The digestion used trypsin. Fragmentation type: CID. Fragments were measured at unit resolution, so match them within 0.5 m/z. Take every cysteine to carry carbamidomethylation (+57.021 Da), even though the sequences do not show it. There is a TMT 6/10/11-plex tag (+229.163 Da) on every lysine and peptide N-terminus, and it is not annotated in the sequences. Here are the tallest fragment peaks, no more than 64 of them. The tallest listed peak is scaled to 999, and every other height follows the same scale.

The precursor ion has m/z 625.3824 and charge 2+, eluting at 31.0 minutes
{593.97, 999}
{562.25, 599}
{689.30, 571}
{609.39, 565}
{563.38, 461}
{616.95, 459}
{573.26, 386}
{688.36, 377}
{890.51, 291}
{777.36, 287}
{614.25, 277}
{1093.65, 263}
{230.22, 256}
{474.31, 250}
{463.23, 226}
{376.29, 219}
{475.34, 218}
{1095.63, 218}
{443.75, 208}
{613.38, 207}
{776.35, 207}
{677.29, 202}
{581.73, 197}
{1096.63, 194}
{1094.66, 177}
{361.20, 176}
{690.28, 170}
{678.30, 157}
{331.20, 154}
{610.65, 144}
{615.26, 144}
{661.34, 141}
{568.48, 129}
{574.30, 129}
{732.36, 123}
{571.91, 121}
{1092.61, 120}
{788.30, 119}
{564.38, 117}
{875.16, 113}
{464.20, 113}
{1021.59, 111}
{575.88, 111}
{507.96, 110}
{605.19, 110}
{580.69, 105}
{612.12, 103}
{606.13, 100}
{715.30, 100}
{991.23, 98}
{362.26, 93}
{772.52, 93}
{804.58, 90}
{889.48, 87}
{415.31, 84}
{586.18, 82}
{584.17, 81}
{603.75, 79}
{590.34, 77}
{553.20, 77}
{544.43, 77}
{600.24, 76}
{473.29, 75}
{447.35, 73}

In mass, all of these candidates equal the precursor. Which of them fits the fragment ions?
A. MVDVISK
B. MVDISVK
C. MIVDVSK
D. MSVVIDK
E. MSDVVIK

Option C, MIVDVSK.

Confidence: secure
Fragment matches: y3 at 562.25, b3 at 573.26, b4 at 688.36, b2 at 474.31, y2 at 463.23, y1 at 376.29, y5 at 776.35, y4 at 677.29, b1 at 361.20, b3 isotope at 574.30, y6 at 889.48, y3-H2O at 544.43